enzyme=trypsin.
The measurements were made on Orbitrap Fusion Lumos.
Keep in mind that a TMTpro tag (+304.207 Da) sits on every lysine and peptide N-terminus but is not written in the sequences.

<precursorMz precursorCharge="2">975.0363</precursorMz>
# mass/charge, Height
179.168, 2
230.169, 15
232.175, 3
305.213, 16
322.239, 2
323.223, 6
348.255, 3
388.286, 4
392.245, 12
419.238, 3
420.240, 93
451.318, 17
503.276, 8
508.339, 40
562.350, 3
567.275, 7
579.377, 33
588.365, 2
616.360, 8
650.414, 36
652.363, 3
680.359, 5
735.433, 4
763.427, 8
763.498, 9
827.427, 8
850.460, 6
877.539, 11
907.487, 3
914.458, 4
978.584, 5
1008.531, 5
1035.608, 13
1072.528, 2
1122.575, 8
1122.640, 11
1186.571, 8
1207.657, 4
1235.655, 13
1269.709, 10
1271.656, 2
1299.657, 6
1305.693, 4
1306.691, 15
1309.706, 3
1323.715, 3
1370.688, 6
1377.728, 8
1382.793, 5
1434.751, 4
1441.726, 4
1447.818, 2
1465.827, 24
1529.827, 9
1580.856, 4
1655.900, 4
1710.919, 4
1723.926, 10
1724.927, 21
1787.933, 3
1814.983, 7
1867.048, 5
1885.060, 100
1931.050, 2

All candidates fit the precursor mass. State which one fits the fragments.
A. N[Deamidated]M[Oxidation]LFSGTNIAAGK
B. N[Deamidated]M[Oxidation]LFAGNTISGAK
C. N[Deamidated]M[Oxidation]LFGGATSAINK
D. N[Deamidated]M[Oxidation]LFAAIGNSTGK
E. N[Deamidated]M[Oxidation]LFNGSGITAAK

A fits best. Matched ions (b and y): 22 for A, 11 for B, 9 for C, 11 for D and 9 for E.

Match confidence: 99%
Ion assignments:
m/z 451.318: y1 +K
m/z 508.339: y2 +G
m/z 579.377: y3 +A
m/z 650.414: y4 +A
m/z 763.498: y5 +I
m/z 877.539: y6 +N
m/z 978.584: y7 +T
m/z 1035.608: y8 +G
m/z 1122.640: y9 +S
m/z 1269.709: y10 +F
m/z 1382.793: y11 +L
m/z 1529.827: y12 +M[Oxidation]
m/z 420.240: b1 +N[Deamidated]
m/z 567.275: b2 +M[Oxidation]
m/z 680.359: b3 +L
m/z 827.427: b4 +F
m/z 914.458: b5 +S
m/z 1072.528: b7 +GT
m/z 1186.571: b8 +N
m/z 1299.657: b9 +I
m/z 1370.688: b10 +A
m/z 1441.726: b11 +A
m/z 562.350: y3-NH3
m/z 1465.827: y12-CH4SO
m/z 503.276: b2-CH4SO
m/z 616.360: b3-CH4SO
m/z 763.427: b4-CH4SO
m/z 850.460: b5-CH4SO
m/z 907.487: b6-CH4SO
m/z 1008.531: b7-CH4SO
m/z 1122.575: b8-CH4SO
m/z 1235.655: b9-CH4SO
m/z 1306.691: b10-CH4SO
m/z 1377.728: b11-CH4SO
m/z 1434.751: b12-CH4SO
m/z 392.245: a1
m/z 652.363: a3
m/z 1271.656: a9
m/z 305.213: whole tag